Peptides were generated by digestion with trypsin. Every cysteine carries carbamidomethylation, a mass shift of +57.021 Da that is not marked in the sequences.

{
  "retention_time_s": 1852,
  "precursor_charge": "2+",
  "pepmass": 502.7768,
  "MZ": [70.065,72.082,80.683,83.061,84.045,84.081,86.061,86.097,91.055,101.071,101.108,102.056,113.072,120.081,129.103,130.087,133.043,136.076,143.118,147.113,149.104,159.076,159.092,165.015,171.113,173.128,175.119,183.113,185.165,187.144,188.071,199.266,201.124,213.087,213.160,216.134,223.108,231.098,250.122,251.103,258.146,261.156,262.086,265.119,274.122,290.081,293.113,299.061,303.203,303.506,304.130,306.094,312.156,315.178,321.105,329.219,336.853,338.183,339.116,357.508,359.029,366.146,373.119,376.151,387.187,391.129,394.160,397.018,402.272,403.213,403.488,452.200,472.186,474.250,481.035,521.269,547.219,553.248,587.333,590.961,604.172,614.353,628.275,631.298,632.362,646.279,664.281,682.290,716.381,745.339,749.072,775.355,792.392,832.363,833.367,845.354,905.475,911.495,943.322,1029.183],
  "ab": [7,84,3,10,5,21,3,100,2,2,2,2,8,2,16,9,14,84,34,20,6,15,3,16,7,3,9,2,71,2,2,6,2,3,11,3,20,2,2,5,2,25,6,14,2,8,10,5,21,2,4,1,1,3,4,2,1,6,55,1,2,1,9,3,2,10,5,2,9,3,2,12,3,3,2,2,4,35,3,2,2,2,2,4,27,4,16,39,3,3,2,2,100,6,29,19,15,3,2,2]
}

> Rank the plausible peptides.
VLCETVGVK - high, 99%

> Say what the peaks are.
72.08 (immonium V) | 84.05 (immonium E-H2O) | 84.08 (immonium K-NH3) | 86.10 (immonium L/I) | 101.11 (immonium K) | 102.06 (immonium E) | 129.10 (y(1)-H2O) | 130.09 (y(1)-NH3) | 133.04 (immonium C(cam)) | 147.11 (y(1)) | 185.17 (a(2)) | 213.16 (b(2)) | 258.15 (internal-TVG) | 303.20 (y(3)) | 373.12 (internal-CET-H2O) | 387.19 (internal-ETVG) | 391.13 (internal-CET) | 402.27 (y(4)) | 614.35 (y(6)-H2O) | 632.36 (y(6)) | 792.39 (y(7)) | 905.48 (y(8))